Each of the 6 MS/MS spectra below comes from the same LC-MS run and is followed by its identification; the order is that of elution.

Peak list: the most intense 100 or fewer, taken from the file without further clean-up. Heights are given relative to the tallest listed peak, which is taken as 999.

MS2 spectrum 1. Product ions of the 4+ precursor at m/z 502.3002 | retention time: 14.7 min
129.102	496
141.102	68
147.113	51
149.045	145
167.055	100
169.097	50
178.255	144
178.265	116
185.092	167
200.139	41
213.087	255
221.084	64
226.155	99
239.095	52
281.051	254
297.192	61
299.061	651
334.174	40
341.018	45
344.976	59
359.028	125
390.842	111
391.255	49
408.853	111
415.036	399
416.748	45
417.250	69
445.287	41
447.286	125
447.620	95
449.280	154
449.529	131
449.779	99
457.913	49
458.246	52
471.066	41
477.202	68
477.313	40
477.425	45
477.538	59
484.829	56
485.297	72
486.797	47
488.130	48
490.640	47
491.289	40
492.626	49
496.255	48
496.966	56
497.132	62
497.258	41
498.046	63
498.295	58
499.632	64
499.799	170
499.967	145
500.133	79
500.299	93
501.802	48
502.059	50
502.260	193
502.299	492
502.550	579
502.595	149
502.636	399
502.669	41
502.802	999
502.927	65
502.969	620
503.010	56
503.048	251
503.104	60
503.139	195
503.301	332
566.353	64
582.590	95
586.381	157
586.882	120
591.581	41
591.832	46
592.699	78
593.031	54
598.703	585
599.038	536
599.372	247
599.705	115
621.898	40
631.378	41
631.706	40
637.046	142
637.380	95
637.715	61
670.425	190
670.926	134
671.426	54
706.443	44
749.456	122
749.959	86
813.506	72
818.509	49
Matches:
#1 PDPAKSAPAPKKGSKKAVTK - 99%
Calculated mass: 2005.1684 Da
Share of listed intensity explained: 41%
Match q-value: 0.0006
Fragment assignments: y1+ at 147.113, y8+ at 818.509, y11++ at 586.381, y11+++ at 391.255, y12++ at 621.898, y13++ at 670.425, y13+++ at 447.286, y15++ at 749.456, y16++ at 813.506, y17+++ at 566.353, y18+++ at 598.703, y18++++ at 449.280, y19+++ at 637.046, b2+ at 213.087, b7++ at 334.174, y1-H2O+ at 129.102, a2+ at 185.092, prec-NH3++++ at 498.046, prec++++ at 502.299, int PAK at 297.192, y13+++ isotope at 447.620, y18++++ isotope at 449.529, y18++++ 2nd isotope at 449.779, prec-NH3++++ isotope at 498.295, prec++++ isotope at 502.550, y11++ isotope at 586.882, y18+++ isotope at 599.038, y18+++ 2nd isotope at 599.372, y18+++ 3rd isotope at 599.705, y19+++ isotope at 637.380, y19+++ 2nd isotope at 637.715, y13++ isotope at 670.926, y13++ 2nd isotope at 671.426, y15++ isotope at 749.959

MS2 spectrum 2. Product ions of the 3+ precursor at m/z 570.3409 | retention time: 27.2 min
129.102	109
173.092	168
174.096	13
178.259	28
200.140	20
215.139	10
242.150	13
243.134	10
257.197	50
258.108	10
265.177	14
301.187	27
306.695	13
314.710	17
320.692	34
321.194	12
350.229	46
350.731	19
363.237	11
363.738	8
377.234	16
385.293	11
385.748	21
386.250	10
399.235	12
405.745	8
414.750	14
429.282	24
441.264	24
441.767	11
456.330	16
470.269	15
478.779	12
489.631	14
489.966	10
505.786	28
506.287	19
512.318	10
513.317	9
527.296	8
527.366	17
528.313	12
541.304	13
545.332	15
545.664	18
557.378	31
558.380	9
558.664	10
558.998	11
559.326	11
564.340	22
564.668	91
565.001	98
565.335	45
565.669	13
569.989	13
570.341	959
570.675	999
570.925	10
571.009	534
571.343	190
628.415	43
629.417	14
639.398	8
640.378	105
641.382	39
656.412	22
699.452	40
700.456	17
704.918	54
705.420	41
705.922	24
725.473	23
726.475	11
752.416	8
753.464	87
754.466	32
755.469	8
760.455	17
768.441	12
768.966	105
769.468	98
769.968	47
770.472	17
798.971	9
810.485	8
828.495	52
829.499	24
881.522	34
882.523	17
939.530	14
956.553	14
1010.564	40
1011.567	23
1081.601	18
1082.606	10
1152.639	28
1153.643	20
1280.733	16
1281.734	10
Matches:
#1 LERIQIQEAAKKKPG - 99%
Calculated mass: 1707.9996 Da
Share of listed intensity explained: 92%
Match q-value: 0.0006
Fragment assignments: y2+ at 173.092, y3+ at 301.187, y4+ at 429.282, y5+ at 557.378, y6+ at 628.415, y6++ at 314.710, y7+ at 699.452, y7++ at 350.229, y8+ at 828.495, y8++ at 414.750, y9+ at 956.553, y9++ at 478.779, y13+++ at 489.631, b2+ at 243.134, b3+ at 399.235, b4+ at 512.318, b5+ at 640.378, b5++ at 320.692, b6+ at 753.464, b6++ at 377.234, b7+ at 881.522, b7++ at 441.264, b8+ at 1010.564, b8++ at 505.786, b9+ at 1081.601, b9++ at 541.304, b10+ at 1152.639, b11+ at 1280.733, b12++ at 704.918, b13++ at 768.966, y8-H2O+ at 810.485, y8-H2O++ at 405.745, y9-NH3+ at 939.530, y9-NH3++ at 470.269, b13-NH3++ at 760.455, a2+ at 215.139, prec-H2O+++ at 564.340, prec-NH3+++ at 564.668, prec+++ at 570.341, int AK at 200.140, int IQ at 242.150, int KK at 257.197, int QE at 258.108, int KKK at 385.293, int AKKK at 456.330, int ERIQ at 527.296, y2+ isotope at 174.096, b5++ isotope at 321.194, y7++ isotope at 350.731, b7++ isotope at 441.767, y13+++ isotope at 489.966, b8++ isotope at 506.287, y5+ isotope at 558.380, prec-NH3+++ isotope at 565.001, prec-NH3+++ 2nd isotope at 565.335, prec-NH3+++ 3rd isotope at 565.669, prec+++ isotope at 570.675, prec+++ 2nd isotope at 571.009, prec+++ 3rd isotope at 571.343, y6+ isotope at 629.417, b5+ isotope at 641.382, y7+ isotope at 700.456, b12++ isotope at 705.420, b12++ 2nd isotope at 705.922, b6+ isotope at 754.466, b6+ 2nd isotope at 755.469, b13++ isotope at 769.468, b13++ 2nd isotope at 769.968, b13++ 3rd isotope at 770.472, y8+ isotope at 829.499, b7+ isotope at 882.523, b8+ isotope at 1011.567, b9+ isotope at 1082.606, b10+ isotope at 1153.643, b11+ isotope at 1281.734

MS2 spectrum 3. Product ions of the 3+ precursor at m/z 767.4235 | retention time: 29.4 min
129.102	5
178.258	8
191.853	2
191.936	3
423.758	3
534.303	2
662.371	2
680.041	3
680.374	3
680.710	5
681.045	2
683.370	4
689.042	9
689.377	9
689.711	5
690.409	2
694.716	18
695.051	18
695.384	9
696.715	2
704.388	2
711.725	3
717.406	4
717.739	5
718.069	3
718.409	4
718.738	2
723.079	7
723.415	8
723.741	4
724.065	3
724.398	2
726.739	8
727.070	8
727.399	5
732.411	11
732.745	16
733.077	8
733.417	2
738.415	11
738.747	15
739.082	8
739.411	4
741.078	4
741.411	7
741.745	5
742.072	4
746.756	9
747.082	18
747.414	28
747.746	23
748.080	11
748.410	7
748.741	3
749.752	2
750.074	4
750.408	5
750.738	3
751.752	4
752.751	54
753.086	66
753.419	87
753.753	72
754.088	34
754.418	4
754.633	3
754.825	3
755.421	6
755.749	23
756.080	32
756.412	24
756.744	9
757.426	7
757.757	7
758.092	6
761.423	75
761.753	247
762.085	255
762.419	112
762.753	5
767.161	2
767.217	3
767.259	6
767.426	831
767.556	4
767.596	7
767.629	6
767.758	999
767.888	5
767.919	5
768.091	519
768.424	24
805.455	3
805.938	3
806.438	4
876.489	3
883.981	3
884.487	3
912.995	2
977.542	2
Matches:
#1 LTYRRRLSYNTASNKTRLS - 90%
Calculated mass: 2299.2509 Da
Share of listed intensity explained: 39%
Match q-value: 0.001
Fragment assignments: y7+ at 805.455, y8+ at 876.489, y9+ at 977.542, y14++ at 805.938, y15++ at 883.981, b4+ at 534.303, b5+ at 690.409, b6++ at 423.758, b10++ at 662.371, b15++ at 912.995, b11-NH3++ at 704.388, prec-H2O+++ at 761.423, prec-NH3+++ at 761.753, prec+++ at 767.426, prec-NH3+++ isotope at 762.085, prec-NH3+++ 2nd isotope at 762.419, prec-NH3+++ 3rd isotope at 762.753, y14++ isotope at 806.438, y15++ isotope at 884.487

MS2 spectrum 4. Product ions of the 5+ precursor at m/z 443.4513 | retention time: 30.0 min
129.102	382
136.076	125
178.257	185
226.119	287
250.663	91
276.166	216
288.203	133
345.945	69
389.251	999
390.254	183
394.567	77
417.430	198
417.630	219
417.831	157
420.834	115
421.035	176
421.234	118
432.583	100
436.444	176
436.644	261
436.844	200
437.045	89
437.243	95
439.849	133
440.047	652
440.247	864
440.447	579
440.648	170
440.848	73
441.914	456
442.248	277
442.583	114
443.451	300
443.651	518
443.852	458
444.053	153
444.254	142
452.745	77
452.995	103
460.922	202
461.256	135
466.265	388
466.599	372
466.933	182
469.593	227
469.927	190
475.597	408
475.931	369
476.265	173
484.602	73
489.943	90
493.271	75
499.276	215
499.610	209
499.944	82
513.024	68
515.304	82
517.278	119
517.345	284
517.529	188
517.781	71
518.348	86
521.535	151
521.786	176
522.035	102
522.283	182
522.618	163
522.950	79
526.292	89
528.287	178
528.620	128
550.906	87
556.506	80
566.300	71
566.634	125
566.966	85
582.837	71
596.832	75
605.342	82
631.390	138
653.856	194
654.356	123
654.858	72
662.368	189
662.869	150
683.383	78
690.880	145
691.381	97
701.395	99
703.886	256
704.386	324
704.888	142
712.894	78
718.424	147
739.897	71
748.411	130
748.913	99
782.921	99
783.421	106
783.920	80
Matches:
#1 LTYRRRLSYNTASNKTRL - 99%
Calculated mass: 2212.2189 Da
Share of listed intensity explained: 59%
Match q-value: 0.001
Fragment assignments: y2+ at 288.203, y3+ at 389.251, y4+ at 517.345, y5+ at 631.390, y6+ at 718.424, y17^5 at 420.834, b9++ at 605.342, b10++ at 662.368, b11++ at 712.894, b11+++ at 475.597, b12++ at 748.411, b12+++ at 499.276, b13+++ at 528.287, b14+++ at 566.300, y4-NH3++ at 250.663, y6-NH3+ at 701.395, y8-NH3++ at 437.243, b4-NH3+ at 517.278, b8-NH3++ at 515.304, b9-NH3++ at 596.832, b10-NH3++ at 653.856, b11-H2O++ at 703.886, b12-NH3++ at 739.897, b13-H2O++ at 782.921, prec-H2O^5 at 439.849, prec-NH3^5 at 440.047, prec^5 at 443.451, imm(Y) at 136.076, y3+ isotope at 390.254, y17^5 isotope at 421.035, y17^5 2nd isotope at 421.234, prec-NH3^5 isotope at 440.247, prec-NH3^5 2nd isotope at 440.447, prec-NH3^5 3rd isotope at 440.648, prec^5 isotope at 443.651, prec^5 2nd isotope at 443.852, prec^5 3rd isotope at 444.053, b11+++ isotope at 475.931, b11+++ 2nd isotope at 476.265, b12+++ isotope at 499.610, b12+++ 2nd isotope at 499.944, y4+ isotope at 518.348, b13+++ isotope at 528.620, b14+++ isotope at 566.634, b14+++ 2nd isotope at 566.966, b10-NH3++ isotope at 654.356, b10-NH3++ 2nd isotope at 654.858, b10++ isotope at 662.869, b11-H2O++ isotope at 704.386, b11-H2O++ 2nd isotope at 704.888, b12++ isotope at 748.913, b13-H2O++ isotope at 783.421, b13-H2O++ 2nd isotope at 783.920

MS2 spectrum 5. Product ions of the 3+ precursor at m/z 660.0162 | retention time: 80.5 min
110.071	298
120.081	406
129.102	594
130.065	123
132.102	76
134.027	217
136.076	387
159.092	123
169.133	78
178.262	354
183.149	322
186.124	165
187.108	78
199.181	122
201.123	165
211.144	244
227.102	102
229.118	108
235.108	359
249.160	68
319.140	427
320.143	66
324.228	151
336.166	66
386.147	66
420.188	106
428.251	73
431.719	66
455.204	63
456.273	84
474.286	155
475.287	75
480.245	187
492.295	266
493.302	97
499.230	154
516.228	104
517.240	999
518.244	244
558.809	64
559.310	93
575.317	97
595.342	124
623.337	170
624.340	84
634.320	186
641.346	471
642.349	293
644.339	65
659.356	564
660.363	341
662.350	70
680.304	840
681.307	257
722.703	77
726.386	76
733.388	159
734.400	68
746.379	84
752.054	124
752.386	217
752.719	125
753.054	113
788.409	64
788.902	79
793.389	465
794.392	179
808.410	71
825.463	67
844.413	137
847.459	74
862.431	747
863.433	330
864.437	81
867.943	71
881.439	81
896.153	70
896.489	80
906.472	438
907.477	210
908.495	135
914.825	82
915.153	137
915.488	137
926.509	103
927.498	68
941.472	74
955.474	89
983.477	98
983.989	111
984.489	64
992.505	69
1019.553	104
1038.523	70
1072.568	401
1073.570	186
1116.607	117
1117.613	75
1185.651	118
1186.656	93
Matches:
#1 DLKAFSAEPLLIYPTHY - 99%
Calculated mass: 1977.0248 Da
Share of listed intensity explained: 56%
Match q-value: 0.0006
Fragment assignments: y2+ at 319.140, y3+ at 420.188, y4+ at 517.240, y5+ at 680.304, y6+ at 793.389, y7+ at 906.472, y8+ at 1019.553, y9+ at 1116.607, y9++ at 558.809, b2+ at 229.118, b4+ at 428.251, b5+ at 575.317, b6+ at 662.350, b7+ at 733.388, b8+ at 862.431, b8++ at 431.719, b9++ at 480.245, b10+ at 1072.568, b11+ at 1185.651, y4-H2O+ at 499.230, b6-H2O+ at 644.339, b8-H2O+ at 844.413, b9-H2O+ at 941.472, a2+ at 201.123, int PL-CO at 183.149, int PL at 211.144, int EP at 227.102, int FS at 235.108, int PLL at 324.228, int PTH at 336.166, imm(H) at 110.071, imm(F) at 120.081, imm(Y) at 136.076, y2+ isotope at 320.143, y4+ isotope at 518.244, y5+ isotope at 681.307, y6+ isotope at 794.392, b8+ isotope at 863.433, b8+ 2nd isotope at 864.437, y7+ isotope at 907.477, b10+ isotope at 1073.570, y9+ isotope at 1117.613, b11+ isotope at 1186.656

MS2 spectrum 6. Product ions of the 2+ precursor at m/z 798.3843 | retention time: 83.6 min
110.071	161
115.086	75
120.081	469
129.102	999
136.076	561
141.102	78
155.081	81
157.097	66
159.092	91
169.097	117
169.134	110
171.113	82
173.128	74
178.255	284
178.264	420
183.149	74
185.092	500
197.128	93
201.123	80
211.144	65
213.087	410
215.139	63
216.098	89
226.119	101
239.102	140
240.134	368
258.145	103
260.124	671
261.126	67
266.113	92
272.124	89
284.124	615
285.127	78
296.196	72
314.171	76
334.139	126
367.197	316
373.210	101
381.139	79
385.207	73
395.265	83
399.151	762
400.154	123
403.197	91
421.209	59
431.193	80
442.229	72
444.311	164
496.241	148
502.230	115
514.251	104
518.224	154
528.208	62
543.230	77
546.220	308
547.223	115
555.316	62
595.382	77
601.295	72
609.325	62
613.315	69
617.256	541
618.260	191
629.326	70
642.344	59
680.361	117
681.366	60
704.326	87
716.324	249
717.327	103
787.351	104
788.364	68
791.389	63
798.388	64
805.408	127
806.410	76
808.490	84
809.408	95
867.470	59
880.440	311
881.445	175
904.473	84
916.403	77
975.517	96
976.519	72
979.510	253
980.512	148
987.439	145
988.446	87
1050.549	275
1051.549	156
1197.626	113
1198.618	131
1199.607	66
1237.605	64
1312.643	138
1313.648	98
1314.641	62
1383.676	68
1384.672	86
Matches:
#1 DPADFAVAEALEKYG - 99%
Calculated mass: 1594.7515 Da
Share of listed intensity explained: 63%
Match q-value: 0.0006
Fragment assignments: y2+ at 239.102, y3+ at 367.197, y4+ at 496.241, y5+ at 609.325, y6+ at 680.361, y7+ at 809.408, y8+ at 880.440, y9+ at 979.510, y10+ at 1050.549, y12+ at 1312.643, y13+ at 1383.676, b2+ at 213.087, b3+ at 284.124, b4+ at 399.151, b5+ at 546.220, b6+ at 617.256, b7+ at 716.324, b9+ at 916.403, b10+ at 987.439, y7-H2O+ at 791.389, b3-H2O+ at 266.113, b4-H2O+ at 381.139, b5-H2O+ at 528.208, a2+ at 185.092, a5+ at 518.224, prec++ at 798.388, int PA-CO at 141.102, int PA at 169.097, int AV at 171.113, int EK-H2O at 240.134, int EK at 258.145, int AEA at 272.124, int EAL at 314.171, int ADF at 334.139, int AEAL at 385.207, int EKY-H2O at 403.197, int EKY at 421.209, int PADF at 431.193, int PADFA at 502.230, int PADFAV at 601.295, imm(F) at 120.081, imm(Y) at 136.076, b3+ isotope at 285.127, b4+ isotope at 400.154, b5+ isotope at 547.223, b6+ isotope at 618.260, y6+ isotope at 681.366, b7+ isotope at 717.327, y8+ isotope at 881.445, y9+ isotope at 980.512, b10+ isotope at 988.446, y10+ isotope at 1051.549, y12+ isotope at 1313.648, y12+ 2nd isotope at 1314.641, y13+ isotope at 1384.672

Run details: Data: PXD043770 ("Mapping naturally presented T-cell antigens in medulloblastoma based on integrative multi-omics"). Material from Homo sapiens was analysed. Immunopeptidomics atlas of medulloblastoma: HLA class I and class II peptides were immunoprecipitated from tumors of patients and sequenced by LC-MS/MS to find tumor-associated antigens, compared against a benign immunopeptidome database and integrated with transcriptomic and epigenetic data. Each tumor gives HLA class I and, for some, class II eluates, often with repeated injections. Sample conditions: material: brain tumor tissue; clinical group: medulloblastoma; extract: HLA class II immunoprecipitation (Tü39 and L243). Digestion enzyme: none used. Instrument: Orbitrap Fusion Lumos (fragmentation by HCD).